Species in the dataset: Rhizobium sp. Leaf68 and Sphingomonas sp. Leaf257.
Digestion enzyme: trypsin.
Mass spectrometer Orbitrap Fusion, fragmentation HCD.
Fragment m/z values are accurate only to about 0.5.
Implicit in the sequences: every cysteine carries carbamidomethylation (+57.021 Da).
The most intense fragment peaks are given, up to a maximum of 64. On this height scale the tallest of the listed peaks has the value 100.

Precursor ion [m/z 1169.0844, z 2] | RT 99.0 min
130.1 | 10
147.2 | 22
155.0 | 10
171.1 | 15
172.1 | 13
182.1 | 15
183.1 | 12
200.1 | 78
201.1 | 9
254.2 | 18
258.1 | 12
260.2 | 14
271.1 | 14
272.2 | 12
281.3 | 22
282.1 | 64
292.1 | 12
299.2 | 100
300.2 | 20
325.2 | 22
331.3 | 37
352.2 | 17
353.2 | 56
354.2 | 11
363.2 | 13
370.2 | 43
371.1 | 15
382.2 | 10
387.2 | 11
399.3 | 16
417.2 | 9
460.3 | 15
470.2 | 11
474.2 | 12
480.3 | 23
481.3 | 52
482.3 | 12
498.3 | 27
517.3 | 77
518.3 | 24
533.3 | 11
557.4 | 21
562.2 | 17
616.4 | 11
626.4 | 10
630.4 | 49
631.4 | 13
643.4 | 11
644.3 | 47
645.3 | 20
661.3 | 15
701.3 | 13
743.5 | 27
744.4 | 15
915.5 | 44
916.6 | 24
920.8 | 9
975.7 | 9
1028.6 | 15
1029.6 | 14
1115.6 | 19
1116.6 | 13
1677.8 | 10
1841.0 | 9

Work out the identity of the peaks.
y1-NH3 at 130.1; y1 at 147.2; b2-H2O at 182.1; b2 at 200.1; y2 at 260.2; a3 at 271.1; b3-H2O at 281.3; b3-NH3 at 282.1; b3 at 299.2; y3 at 331.3; b4-H2O at 352.2; b4-NH3 at 353.2; b4-NH3 isotope at 354.2; b4 at 370.2; b4 isotope at 371.1; y4 at 460.3; a5 at 470.2; b5-H2O at 480.3; b5-NH3 at 481.3; b5-NH3 isotope at 482.3; b5 at 498.3; y5 at 517.3; y5 isotope at 518.3; y6 at 630.4; y6 isotope at 631.4; b6-H2O at 643.4; b6-NH3 at 644.3; b6-NH3 isotope at 645.3; b6 at 661.3; b7-NH3 at 701.3; y7 at 743.5; y7 isotope at 744.4; y9 at 915.5; y9 isotope at 916.6; y19(2+) at 920.8; y20-H2O(2+) at 975.7; y10 at 1028.6; y11 at 1115.6; y11 isotope at 1116.6

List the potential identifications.
QAVAQYGSSDSGASLGDILGEALK [secure]

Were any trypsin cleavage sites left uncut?
Count: 0.

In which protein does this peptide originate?
30S ribosomal protein S1 (rpsA, A0A147J5T8, Sphingomonas sanguinis), residues 541 to 564; the same sequence is also encoded elsewhere (other genes: 2).